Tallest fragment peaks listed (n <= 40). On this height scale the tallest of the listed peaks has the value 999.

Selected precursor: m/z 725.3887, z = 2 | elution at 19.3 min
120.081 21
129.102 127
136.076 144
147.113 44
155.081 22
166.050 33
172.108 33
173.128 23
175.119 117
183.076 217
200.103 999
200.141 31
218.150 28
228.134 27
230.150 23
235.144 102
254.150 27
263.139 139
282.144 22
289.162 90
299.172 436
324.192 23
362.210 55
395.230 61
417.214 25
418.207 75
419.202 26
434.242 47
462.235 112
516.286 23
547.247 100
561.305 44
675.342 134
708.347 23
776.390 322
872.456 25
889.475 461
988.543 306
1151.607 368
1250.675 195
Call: AQVYVLTKEEGGR [very strong, 99%]
Elemental formula: C63H104N18O21 | Precursor mass error: +0.3 ppm | Matched intensity: 90% | Backbone bonds with an ion: 10 of 12 | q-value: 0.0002 | Precursor neutral mass: 1448.763 Da | Order taken from the database: A1-Q2
What each peak is:
120.081 21 ?
129.102 127 ?
136.076 144 immonium Y
147.113 44 ?
155.081 22 ?
166.050 33 ?
172.108 33 a2
173.128 23 ?
175.119 117 y1
183.076 217 b2-NH3
200.103 999 b2
200.141 31 int QV-CO
218.150 28 ?
228.134 27 int QV
230.150 23 int TK
235.144 102 int VY-CO
254.150 27 ?
263.139 139 int VY
282.144 22 b3-NH3
289.162 90 y3
299.172 436 b3
324.192 23 ?
362.210 55 int VYV
395.230 61 ?
417.214 25 ?
418.207 75 y4
419.202 26 ?
434.242 47 a4
462.235 112 b4
516.286 23 ?
547.247 100 y5
561.305 44 b5
675.342 134 y6
708.347 23 ?
776.390 322 y7
872.456 25 y8-NH3
889.475 461 y8
988.543 306 y9
1151.607 368 y10
1250.675 195 y11

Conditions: The proteins had been digested by trypsin. Mass spectrometer: Q Exactive HF. Fragmentation method: HCD.